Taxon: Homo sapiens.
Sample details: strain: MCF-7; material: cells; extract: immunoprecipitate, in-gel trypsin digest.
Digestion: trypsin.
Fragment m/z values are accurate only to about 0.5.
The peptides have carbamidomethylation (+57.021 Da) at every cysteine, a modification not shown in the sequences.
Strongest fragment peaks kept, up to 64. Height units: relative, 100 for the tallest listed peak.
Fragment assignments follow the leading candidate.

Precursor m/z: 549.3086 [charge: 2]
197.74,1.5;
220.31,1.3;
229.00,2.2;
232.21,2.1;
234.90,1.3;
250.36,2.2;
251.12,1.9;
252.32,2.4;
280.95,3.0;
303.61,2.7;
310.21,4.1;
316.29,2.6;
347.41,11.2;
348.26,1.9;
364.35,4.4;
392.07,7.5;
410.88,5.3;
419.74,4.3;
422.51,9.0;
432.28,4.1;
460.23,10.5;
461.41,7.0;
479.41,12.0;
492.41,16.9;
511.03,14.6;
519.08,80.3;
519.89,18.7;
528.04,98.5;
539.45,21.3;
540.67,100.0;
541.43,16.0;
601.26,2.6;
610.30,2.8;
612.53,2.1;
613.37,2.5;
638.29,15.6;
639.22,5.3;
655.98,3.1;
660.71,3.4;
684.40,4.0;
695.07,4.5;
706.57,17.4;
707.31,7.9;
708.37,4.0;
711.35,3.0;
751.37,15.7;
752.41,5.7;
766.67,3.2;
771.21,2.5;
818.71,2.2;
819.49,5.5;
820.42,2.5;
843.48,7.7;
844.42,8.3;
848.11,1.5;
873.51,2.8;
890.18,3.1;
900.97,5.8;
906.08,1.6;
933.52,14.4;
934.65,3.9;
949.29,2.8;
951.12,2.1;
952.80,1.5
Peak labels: 347.41 y3 | 460.23 y4 | 706.57 y6 | 843.48 y7 | 422.51 y7^2 | 479.41 y9^2 | 392.07 b4 | 539.45 b5 | 638.29 b6 | 751.37 b7 | 933.52 b9-18 | 610.30 a6 | 540.67 precursor-18^2 | 639.22 b6 iso1 | 752.41 b7 iso1 | 934.65 b9-18 iso1
Suggested sequence: (+26.02)-NGGHFVISIK
Reliability: probable
Matched intensity: 41%
Bond coverage: 6 of 9
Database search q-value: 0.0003
From protein: rRNA 2'-O-methyltransferase fibrillarin (FBL, P22087)
Residues: 256-265
Precursor neutral mass: 1096.603 Da